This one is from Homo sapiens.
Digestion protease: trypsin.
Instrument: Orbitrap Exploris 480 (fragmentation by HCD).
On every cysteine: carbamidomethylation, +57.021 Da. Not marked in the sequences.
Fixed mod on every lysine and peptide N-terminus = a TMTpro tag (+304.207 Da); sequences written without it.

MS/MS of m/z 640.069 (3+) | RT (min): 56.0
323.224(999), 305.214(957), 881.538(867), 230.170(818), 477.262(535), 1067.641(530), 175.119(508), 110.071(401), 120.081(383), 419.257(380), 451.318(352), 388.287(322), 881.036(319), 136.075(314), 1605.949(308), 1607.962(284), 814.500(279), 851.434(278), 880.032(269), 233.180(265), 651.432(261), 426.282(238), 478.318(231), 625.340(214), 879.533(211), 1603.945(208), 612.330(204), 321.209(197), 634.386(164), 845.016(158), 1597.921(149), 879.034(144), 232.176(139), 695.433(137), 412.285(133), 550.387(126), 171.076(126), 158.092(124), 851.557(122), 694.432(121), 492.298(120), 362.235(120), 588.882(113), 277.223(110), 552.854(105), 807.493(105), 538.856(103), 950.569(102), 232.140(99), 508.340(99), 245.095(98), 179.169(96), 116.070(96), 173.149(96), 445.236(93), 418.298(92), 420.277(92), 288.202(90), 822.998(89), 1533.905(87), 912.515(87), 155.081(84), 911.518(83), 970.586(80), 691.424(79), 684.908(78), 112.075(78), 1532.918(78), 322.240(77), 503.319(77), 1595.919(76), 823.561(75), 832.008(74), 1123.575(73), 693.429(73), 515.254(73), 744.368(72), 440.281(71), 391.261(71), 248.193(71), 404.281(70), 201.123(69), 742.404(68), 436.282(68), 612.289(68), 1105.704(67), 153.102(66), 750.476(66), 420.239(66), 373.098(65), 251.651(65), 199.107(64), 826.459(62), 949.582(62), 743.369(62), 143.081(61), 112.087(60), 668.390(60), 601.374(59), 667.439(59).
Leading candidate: NKPGVYTKV
Posterior probability: 99%
Cleavages seen: 7 of 8
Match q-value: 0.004
Measured neutral mass: 1917.185 Da
Termini: one end was not made by the enzyme
Labelled peaks:
imm Y 136.075
intact tag 305.214
a1 391.261
b1 419.257
b2^2 426.282
b4^2 503.319
y2 550.387
b5^2 552.854
b6^2 634.386
y3 651.432
b7^2 684.908
y8^2 750.476
y4 814.500
a2 823.561
b2 851.557
y6 970.586
y7 1067.641